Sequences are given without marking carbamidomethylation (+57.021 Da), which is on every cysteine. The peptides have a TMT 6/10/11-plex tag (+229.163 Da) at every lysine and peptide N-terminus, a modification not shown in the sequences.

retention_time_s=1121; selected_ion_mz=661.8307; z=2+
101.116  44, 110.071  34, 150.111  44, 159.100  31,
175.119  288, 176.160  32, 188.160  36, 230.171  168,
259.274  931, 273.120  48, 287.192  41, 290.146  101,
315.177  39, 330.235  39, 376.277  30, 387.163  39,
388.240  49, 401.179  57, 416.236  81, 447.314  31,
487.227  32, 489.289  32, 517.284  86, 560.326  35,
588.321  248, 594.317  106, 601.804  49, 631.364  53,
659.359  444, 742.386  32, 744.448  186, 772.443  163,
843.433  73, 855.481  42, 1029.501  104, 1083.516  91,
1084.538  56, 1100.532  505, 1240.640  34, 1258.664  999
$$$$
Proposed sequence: GETAAIM(+15.99)NDR (near certain)
Modified residues: oxidation on M7
Formula: C50[13C]4H92N15[15N]O20S
Share of listed intensity explained: 40%
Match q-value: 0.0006
Protein match: Surfactin synthase subunit 2 (srfAB, Q04747)
Order taken from the database: M7-N8
Ions assigned: 175.119 y1, 230.171 intact tag, 273.120 y2-NH3, 287.192 b1, 290.146 y2, 387.163 y3-NH3, 388.240 a2, 416.236 b2, 487.227 y4-CH4SO, 489.289 a3, 517.284 b3, 560.326 a4, 588.321 b4, 631.364 a5, 659.359 b5, 742.386 y7-CH4SO, 744.448 a6, 772.443 b6, 843.433 y8-CH4SO, 855.481 b7-CH4SO

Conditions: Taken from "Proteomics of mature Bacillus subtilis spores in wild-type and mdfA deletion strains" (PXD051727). The sample was obtained from Bacillus subtilis PY79. Experimental condition: strain: PY79; material: mature spores; extract: high pH reversed-phase peptide fraction; fraction: 1. Digest: trypsin. MS/MS acquired on Orbitrap Fusion.